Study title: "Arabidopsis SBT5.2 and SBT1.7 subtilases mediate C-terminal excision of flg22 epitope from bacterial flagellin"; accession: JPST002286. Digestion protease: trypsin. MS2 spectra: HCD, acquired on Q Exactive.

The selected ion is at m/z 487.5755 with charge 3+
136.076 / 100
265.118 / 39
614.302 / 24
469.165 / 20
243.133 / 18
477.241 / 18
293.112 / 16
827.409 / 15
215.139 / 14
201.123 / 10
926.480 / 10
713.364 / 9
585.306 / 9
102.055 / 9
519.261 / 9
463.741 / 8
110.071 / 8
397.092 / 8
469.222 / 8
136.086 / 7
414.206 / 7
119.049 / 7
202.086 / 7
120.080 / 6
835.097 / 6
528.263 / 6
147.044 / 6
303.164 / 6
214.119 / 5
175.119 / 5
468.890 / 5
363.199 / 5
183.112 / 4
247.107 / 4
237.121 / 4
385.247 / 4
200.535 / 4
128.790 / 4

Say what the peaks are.
175.119 y1 +R, 363.199 y3 +TS, 477.241 y4 +N, 614.302 y5 +H, 713.364 y6 +V, 827.409 y7 +N, 414.206 y7(2+), 926.480 y8 +V, 463.741 y8(2+), 528.263 y9(2+) +E, 293.112 b2 +YE, 519.261 y9-H2O(2+), 265.118 a2, 214.119 int(VN), 215.139 int(EL-CO), 243.133 int(EL), 102.055 imm(E), 110.071 imm(H), 136.076 imm(Y)

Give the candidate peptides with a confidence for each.
YELEVNVHNTSR
Est. probability: 99%

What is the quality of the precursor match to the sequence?
Error in ppm: -0.6 (calculated m/z 487.5758).